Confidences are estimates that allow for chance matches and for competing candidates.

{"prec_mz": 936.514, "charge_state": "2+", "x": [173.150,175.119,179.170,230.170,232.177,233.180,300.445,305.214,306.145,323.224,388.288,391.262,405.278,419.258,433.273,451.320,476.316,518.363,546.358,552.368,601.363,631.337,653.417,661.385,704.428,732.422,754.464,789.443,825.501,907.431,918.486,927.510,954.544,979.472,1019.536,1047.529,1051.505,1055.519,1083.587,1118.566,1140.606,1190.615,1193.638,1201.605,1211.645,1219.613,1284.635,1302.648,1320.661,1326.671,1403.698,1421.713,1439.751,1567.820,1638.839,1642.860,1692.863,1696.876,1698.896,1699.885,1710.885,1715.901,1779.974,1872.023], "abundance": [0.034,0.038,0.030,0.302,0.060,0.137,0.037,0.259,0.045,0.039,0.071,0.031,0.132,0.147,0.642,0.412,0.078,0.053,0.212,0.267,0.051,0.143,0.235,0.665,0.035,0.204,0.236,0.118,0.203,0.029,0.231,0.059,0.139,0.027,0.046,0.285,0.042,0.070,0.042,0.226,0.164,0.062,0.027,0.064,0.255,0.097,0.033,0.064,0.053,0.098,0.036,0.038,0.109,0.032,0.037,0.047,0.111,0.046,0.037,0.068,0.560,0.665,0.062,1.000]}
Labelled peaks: [(451.320, "y1+"), (552.368, "y2+"), (653.417, "y3+"), (754.464, "y4+"), (825.501, "y5+"), (954.544, "y6+"), (1083.587, "y7+"), (1140.606, "y8+"), (1211.645, "y9+"), (1326.671, "y10+"), (1439.751, "y11+"), (433.273, "b1+"), (546.358, "b2+"), (661.385, "b3+"), (732.422, "b4+"), (789.443, "b5+"), (918.486, "b6+"), (1047.529, "b7+"), (1118.566, "b8+"), (1219.613, "b9+"), (1320.661, "b10+"), (1421.713, "b11+"), (1193.638, "y9-H2O+"), (1201.605, "b9-H2O+"), (1302.648, "b10-H2O+"), (1403.698, "b11-H2O+"), (405.278, "a1+"), (518.363, "a2+"), (704.428, "a4+"), (1019.536, "a7+"), (927.510, "parent-H2O++"), (1872.023, "parent+"), (305.214, "cleaved tag")]
Top candidate: [TMTpro]-QLDAGEEATTTK[TMTpro], probability 99%
Modifications: a TMTpro tag on the N-terminus and a TMTpro tag on K12; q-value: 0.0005; Taxon: Homo sapiens; Order taken from the database: none

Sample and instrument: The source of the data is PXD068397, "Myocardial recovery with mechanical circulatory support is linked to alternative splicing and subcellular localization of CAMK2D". Sample organism: Homo sapiens. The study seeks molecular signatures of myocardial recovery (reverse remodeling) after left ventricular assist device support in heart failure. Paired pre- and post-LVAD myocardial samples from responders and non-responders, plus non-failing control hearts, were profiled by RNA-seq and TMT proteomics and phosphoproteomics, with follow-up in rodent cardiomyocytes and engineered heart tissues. Protease: trypsin. MS/MS acquired on Q Exactive HF-X. Note that fragments of known charge are reported as if singly charged.